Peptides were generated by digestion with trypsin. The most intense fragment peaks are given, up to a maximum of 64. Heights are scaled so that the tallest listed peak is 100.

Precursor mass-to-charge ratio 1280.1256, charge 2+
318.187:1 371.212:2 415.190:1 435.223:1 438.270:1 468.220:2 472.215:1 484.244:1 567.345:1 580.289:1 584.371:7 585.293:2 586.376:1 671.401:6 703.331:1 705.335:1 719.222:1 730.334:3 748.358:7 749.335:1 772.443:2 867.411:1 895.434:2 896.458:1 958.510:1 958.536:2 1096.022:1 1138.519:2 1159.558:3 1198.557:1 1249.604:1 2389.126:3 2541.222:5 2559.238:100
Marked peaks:
y(5)+	584.371
y(6)+	671.401
y(7)+	772.443
y(9)+	958.510
y(21)++	1159.558
y(22)+	2389.126
b(5)+	484.244
b(6)+	585.293
b(7)+	748.358
b(8)+	895.434
b(10)+	1138.519
y(5)-NH3+	567.345
b(7)-H2O+	730.334
internal-AQNT	415.190
internal-PQVL	438.270
Suggested sequence: VAAQNTYFENSGAFTGETSPQVLK
Certainty: good, 90%
Modifications: none | Calculated monoisotopic mass: 2558.2289 Da | Share of listed intensity explained: 25% | Backbone bonds with an ion: 11 of 23 | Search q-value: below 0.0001 | Neutral mass: 2558.237 Da | Order taken from the database: V1-A2, Q4-N5, E9-N10, S11-T15, G16-E17, P20-K24